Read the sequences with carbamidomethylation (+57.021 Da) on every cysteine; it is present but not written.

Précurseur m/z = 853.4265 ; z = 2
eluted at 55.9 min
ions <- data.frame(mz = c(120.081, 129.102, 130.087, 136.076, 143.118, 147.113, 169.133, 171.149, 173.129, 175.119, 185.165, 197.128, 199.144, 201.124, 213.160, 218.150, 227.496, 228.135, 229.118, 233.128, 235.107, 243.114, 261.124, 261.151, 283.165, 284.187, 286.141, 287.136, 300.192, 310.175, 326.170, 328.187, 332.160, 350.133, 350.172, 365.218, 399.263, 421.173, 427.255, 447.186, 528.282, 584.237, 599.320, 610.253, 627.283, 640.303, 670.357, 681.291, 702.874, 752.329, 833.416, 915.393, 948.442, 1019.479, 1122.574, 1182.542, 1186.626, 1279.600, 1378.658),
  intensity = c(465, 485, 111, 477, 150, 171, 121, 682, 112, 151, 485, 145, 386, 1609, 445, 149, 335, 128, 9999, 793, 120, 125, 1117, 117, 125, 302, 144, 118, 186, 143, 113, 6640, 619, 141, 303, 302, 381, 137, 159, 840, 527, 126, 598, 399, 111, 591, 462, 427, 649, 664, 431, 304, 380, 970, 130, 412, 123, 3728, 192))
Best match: VEVVPYADYAAYFAK
Chance of being right: 0.99
Molecular formula: C83H116N16O23
Calculated monoisotopic mass: 1704.8399 Da
Intensity explained: 87%
Backbone bonds with an ion: 13 of 14
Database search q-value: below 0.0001
Precursor neutral mass: 1704.838 Da
Order not fixed by the main ion series: V1-E2
Explained peaks:
| m/z | ion |
|---|---|
| 120.081 | Imm-F |
| 129.102 | y1-H2O |
| 130.087 | y1-NH3 |
| 136.076 | Imm-Y |
| 147.113 | y1 |
| 169.133 | int VP-CO |
| 171.149 | int VV-CO |
| 197.128 | int VP |
| 199.144 | int VV |
| 201.124 | a2 |
| 218.150 | y2 |
| 229.118 | b2 |
| 233.128 | int PY-CO |
| 235.107 | int YA |
| 261.124 | int PY |
| 300.192 | a3 |
| 310.175 | b3-H2O |
| 328.187 | b3 |
| 332.160 | int PYA |
| 350.133 | int YAD |
| 365.218 | y3 |
| 399.263 | a4 |
| 421.173 | int ADYA |
| 427.255 | b4 |
| 447.186 | int PYAD |
| 528.282 | y4 |
| 599.320 | y5 |
| 610.253 | int PYADY |
| 640.303 | y11(2+) |
| 670.357 | y6 |
| 681.291 | int PYADYA |
| 833.416 | y7 |
| 948.442 | y8 |
| 1019.479 | y9 |
| 1182.542 | y10 |
| 1279.600 | y11 |
| 1378.658 | y12 |

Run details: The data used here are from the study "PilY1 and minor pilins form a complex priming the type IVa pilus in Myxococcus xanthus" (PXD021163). Species sampled: Myxococcus xanthus DK 1622. Recorded for this sample: strain: DK1622 derivative. Proteolytic enzyme: trypsin. The data come from Q Exactive.